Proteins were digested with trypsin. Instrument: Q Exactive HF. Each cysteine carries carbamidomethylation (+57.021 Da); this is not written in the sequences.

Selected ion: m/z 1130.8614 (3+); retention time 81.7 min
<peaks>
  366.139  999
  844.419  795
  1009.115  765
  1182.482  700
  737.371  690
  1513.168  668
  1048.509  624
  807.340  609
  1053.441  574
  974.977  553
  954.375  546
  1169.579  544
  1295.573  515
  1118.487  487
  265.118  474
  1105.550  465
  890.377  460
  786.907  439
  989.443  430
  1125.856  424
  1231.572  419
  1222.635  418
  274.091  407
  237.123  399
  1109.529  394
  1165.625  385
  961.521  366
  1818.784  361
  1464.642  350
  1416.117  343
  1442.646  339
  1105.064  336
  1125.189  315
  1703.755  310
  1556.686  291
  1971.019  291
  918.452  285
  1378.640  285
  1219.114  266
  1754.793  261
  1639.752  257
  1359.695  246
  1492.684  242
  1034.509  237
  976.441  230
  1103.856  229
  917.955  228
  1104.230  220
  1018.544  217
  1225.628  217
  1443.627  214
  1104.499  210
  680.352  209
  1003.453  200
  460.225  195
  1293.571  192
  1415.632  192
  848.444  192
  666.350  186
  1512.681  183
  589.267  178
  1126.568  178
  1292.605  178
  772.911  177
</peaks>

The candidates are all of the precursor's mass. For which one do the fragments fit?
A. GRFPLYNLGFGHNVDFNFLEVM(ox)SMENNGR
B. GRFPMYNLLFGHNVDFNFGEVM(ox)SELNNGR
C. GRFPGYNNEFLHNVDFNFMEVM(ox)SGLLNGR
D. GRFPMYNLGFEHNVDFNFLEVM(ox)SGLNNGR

GRFPLYNLGFGHNVDFNFLEVM(ox)SMENNGR, candidate A. Matched ions (b and y): 27 for A, 1 for B, 0 for C and 2 for D.

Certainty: highly likely, 95%
Assignments:
460.225  y4
589.267  y5
680.352  b12^2+
737.371  b13^2+
786.907  b14^2+
807.340  y7
844.419  b15^2+
848.444  b7
890.377  y8-64
917.955  b16^2+
918.452  b16^2+ 13C
954.375  y8
961.521  b8
974.977  b17^2+
989.443  y9-64
1018.544  b9
1048.509  b18^2+
1053.441  y9
1104.499  y19-18^2+
1105.064  b19^2+
1109.529  p-64^3+
1118.487  y10-64
1125.189  p-17^3+
1165.625  b10
1169.579  b20^2+
1182.482  y10
1219.114  b21^2+
1222.635  b11
1231.572  y11-64
1295.573  y11
1359.695  b12
1378.640  y12-64
1442.646  y12
1492.684  y13-64
1556.686  y13
1639.752  y14-64
1703.755  y14
1818.784  y15